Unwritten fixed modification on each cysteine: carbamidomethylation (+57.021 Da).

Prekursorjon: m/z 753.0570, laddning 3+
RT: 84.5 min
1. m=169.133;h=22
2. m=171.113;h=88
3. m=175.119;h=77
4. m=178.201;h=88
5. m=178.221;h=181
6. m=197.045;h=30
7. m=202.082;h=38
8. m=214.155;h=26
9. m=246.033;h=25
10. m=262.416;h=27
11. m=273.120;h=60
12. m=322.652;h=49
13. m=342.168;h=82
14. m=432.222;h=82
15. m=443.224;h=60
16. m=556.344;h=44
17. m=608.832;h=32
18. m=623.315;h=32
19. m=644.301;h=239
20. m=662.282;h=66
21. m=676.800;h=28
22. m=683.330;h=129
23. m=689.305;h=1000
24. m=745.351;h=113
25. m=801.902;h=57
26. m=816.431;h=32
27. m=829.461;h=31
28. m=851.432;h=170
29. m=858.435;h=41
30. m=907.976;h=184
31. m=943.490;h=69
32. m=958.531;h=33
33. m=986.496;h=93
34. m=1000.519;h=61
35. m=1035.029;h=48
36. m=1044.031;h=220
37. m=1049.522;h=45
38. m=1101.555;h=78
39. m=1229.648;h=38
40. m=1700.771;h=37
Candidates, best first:
* AVSNAIVRFPTDQLTPDQER | 99%
Modified residues: none; Chemical formula: C97H157N29O33; Monoisotopic mass: 2256.1499 Da; Precursor mass error: -0.3 ppm; Explained intensity: 45%; Bond coverage: 12 of 19; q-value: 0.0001; Order taken from the database: A1-V2, R8-D12, P16-D17, Q18-E19
Annotated peaks:
171.113: b2+
175.119: y1+
202.082: internal SN
273.120: internal SNA
322.652: y5++
432.222: y3+
443.224: b5+
644.301: y5+
745.351: y6+
801.902: y13++
851.432: y14++
858.435: y7+
907.976: y15++
943.490: y16++
986.496: y8+
1000.519: y17++
1035.029: y18-H2O++
1044.031: y18++

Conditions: Taxon: Macaca mulatta. The sample: material: depleted plasma; health: cortical injury of primary motor cortex; time: 14 days after injury (before second infusion). Protease used: trypsin. Setup: Orbitrap Fusion Lumos, HCD.